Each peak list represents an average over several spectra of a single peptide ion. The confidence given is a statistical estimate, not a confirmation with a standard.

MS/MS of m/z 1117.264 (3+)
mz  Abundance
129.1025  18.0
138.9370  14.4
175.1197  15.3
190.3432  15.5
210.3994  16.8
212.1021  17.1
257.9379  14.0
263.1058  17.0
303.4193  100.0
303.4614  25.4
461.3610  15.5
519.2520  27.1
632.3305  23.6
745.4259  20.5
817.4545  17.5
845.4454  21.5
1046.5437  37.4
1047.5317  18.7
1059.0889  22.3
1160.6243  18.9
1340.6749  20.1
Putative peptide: AGTLPSHLAALM[+15.9949]QTNINVQTLLTEAILTENR, weak, 60%
Ion assignments: 175.1197 y1 +R; 519.2520 y4 +TEN; 632.3305 y5 +L; 745.4259 y6 +I; 1046.5437 y9 +TEA; 212.1021 b3-H2O; 1047.5317 y9 M+1

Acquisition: In terms of species, the sample is from Escherichia coli. Frag. method: HCD.